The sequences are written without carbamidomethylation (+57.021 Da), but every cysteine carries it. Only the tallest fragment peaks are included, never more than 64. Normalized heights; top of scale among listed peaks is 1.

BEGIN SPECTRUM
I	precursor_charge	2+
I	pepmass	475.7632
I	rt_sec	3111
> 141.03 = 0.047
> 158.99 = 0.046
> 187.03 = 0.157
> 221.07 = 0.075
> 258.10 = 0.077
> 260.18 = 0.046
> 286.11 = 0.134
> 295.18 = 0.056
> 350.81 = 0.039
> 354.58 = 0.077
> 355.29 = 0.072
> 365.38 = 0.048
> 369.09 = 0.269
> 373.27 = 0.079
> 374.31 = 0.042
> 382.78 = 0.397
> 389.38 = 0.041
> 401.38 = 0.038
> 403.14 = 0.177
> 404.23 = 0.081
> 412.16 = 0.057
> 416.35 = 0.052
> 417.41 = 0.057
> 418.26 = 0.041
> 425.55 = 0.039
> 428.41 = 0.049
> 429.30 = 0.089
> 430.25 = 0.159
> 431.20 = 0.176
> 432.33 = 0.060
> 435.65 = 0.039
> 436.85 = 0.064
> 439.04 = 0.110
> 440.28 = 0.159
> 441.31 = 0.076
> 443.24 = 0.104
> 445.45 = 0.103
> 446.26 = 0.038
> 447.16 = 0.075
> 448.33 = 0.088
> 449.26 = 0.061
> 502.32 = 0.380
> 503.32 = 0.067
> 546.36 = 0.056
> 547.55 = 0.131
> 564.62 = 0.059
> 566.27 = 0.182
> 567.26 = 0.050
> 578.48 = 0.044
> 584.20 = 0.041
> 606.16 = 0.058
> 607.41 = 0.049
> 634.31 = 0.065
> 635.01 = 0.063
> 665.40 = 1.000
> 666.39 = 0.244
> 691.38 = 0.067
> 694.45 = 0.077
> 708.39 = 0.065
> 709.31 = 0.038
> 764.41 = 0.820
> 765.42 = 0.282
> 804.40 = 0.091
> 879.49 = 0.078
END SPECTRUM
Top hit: ADVYELLK
Match confidence: 0.99
Alternatives: -
Mods: none
Elemental formula: C44H71N9O14
Calculated mass: 949.5120 Da
Precursor mass error: -0.2 ppm
Species: Trypanosoma cruzi
Neutral mass: 949.512 Da
Identified fragments: 665.40 [y5], 764.41 [y6], 382.78 [y6^2], 502.32 [y4], 765.42 [y6+i], 666.39 [y5+i], 431.20 [b4-H2O], 440.28 [y7^2], 187.03 [b2], 286.11 [b3], 804.40 [b7], 373.27 [y3], 879.49 [y7], 258.10 [a3], 355.29 [y3-H2O], 691.38 [b6], 503.32 [y4+i], 432.33 [b4-H2O+i], 260.18 [y2], 158.99 [a2]

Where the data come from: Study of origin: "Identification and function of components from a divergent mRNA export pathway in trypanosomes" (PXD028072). The sample material stems from Trypanosoma cruzi Dm28c. The study looks for protein interactors of the mRNA export factors TcSub2 and TceIF4AIII in Trypanosoma cruzi, to find new parts of the trypanosome mRNA maturation and export machinery. Each bait purification is paired with a wild-type control purification. Sample details: strain: Dm28c; genotype: wild type. The proteins had been digested by trypsin. The instrument used was LTQ Orbitrap XL ETD. Fragment tolerance: 0.5 m/z.